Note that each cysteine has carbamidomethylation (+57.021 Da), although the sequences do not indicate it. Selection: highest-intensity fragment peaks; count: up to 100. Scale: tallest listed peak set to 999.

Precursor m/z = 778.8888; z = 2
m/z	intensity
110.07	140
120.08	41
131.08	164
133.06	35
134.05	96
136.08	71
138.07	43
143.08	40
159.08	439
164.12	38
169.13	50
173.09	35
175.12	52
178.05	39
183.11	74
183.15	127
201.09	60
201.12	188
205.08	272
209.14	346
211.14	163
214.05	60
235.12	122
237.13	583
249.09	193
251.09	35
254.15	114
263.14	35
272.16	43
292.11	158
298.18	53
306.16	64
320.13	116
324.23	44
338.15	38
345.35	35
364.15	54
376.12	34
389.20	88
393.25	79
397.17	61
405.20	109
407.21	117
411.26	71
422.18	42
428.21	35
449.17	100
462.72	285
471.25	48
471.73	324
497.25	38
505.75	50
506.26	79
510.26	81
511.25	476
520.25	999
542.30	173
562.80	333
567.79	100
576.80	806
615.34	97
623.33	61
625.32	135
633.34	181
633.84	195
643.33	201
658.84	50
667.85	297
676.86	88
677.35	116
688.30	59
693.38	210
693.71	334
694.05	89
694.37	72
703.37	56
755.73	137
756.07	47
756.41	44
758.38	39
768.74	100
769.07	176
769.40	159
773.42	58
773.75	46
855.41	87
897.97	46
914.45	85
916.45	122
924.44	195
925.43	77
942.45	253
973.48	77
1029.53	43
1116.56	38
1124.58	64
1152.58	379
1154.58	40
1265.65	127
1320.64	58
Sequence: HVPHATPDSPIISAD
Probability: 0.99
PTMs: none; Chemical formula: C68H105N19O23; Precursor mass error: -0.0 ppm; Specificity: one end was not made by the enzyme; Stretches of unproven order: H1-V2, P3-H4, A5-T6, P7-D8
Assignments: imm. H at 110.07, int(SA-CO) at 131.08, y1 at 134.05, int(SA) at 159.08, int(AT) at 173.09, int(IS-H2O) at 183.11, int(PI-CO) at 183.15, int(IS) at 201.12, y2 at 205.08, a2 at 209.14, int(PI) at 211.14, int(PH) at 235.12, b2 at 237.13, int(ISA-H2O) at 254.15, int(ISA) at 272.16, y3 at 292.11, int(SPI) at 298.18, int(PHA) at 306.16, int(PII) at 324.23, int(PDSP) at 397.17, y4 at 405.20, int(PHAT) at 407.21, int(SPII) at 411.26, b8^2 at 428.21, b9-H2O^2 at 462.72, b4 at 471.25, b9^2 at 471.73, int(PDSPI) at 510.26, b10-H2O^2 at 511.25, b10^2 at 520.25, b11-H2O^2 at 567.79, b11^2 at 576.80, y6 at 615.34, b6-H2O at 625.32, b12^2 at 633.34, b6 at 643.33, b13-H2O^2 at 667.85, b13^2 at 676.86, b13^2 M+1 at 677.35, b14-H2O^2 at 703.37, b8 at 855.41, y9 at 914.45, b9-H2O at 924.44, b9 at 942.45, a11 at 1124.58, b11 at 1152.58, b12 at 1265.65, y13 at 1320.64

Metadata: Derived from Marchantia polymorpha. Peptides were produced with trypsin as the protease. Spectra from Q Exactive, fragmentation method HCD.